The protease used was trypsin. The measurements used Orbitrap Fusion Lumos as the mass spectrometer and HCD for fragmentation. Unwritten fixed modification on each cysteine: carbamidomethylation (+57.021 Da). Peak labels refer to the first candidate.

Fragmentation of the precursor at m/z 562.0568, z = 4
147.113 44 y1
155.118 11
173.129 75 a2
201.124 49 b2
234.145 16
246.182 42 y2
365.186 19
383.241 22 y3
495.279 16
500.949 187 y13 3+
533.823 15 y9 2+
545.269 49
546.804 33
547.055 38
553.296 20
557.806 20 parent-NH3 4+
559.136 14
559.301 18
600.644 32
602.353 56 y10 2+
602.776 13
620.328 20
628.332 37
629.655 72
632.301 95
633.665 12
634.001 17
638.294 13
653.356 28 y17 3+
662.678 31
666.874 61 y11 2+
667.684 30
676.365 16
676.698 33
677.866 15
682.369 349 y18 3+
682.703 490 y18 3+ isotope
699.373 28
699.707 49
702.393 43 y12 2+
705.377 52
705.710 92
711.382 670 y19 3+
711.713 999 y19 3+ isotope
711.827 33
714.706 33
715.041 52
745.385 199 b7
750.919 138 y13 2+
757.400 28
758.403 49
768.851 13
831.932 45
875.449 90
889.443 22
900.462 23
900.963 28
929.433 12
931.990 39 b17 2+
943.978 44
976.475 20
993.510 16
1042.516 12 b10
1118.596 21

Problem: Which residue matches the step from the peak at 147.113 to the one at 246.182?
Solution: The two peaks differ by 99.069; this matches valine (V), residue mass 99.068.

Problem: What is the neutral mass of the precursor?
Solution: The neutral mass is 2244.198 Da, from (m/z − 1.00728) × 4.

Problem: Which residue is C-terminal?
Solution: Lysine, K.

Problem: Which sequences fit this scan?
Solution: LSSVRSDPAEHLRTAIEHVK (prob. 0.99)

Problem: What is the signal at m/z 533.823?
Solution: The identity of the m/z 533.823 peak is y9 2+: the last 9 residues (LRTAIEHVK), charge 2+.